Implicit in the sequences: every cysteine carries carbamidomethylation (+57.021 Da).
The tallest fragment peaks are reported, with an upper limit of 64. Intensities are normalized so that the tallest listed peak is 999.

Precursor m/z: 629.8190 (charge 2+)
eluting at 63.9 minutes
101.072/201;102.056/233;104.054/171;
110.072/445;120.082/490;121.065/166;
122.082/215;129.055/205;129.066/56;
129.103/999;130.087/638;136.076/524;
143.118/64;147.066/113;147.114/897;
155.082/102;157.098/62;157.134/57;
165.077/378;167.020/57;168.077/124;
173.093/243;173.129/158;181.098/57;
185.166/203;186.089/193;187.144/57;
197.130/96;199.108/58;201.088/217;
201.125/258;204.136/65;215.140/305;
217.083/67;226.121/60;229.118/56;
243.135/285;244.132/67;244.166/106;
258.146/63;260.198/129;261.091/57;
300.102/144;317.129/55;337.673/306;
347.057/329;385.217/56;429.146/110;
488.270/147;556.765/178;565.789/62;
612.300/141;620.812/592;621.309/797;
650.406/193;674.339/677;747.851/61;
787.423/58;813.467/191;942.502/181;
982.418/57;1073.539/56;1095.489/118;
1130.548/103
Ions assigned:
mz,ion
101.072,a1
102.056,imm E
104.054,imm M
129.103,y1-H2O
130.087,y1-NH3
136.076,imm Y
147.114,y1
168.077,b2-H2O
186.089,b2
260.198,y2
261.091,ME internal
300.102,b3-NH3
317.129,b3
429.146,b4-NH3
556.765,b9++
565.789,y9++
620.812,parent-H2O++
621.309,parent-NH3++
650.406,y5
813.467,y6
942.502,y7
982.418,b8-NH3
1073.539,y8
1095.489,b9-NH3
Plausible peptides:
  QGMEYYRALK [0.99]
Matched intensity: 51%
Bonds covered: 7 of 9
Taxon: Homo sapiens
Precursor neutral mass: 1257.623 Da

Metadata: This one is from Homo sapiens. Peptides were generated by digestion with trypsin. Frag. method: HCD.